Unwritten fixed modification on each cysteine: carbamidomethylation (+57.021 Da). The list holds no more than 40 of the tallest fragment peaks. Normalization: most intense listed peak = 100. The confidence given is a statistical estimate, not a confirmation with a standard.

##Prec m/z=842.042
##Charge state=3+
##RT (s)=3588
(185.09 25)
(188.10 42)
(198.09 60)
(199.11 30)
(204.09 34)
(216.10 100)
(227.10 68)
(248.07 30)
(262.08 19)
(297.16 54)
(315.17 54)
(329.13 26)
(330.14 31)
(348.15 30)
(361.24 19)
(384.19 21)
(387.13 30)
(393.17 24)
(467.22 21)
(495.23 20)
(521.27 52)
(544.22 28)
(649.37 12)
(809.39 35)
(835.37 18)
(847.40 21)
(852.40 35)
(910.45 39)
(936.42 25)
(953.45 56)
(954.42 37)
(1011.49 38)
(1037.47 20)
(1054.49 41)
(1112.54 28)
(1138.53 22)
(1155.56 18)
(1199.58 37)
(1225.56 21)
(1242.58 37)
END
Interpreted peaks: none
Peptide call: no confident match
Neutral mass: 2523.104 Da

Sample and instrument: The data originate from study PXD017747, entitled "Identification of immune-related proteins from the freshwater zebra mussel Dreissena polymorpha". The sample was taken from Dreissena polymorpha. The peptides come from proteins digested with trypsin. Source instrument: Q Exactive HF.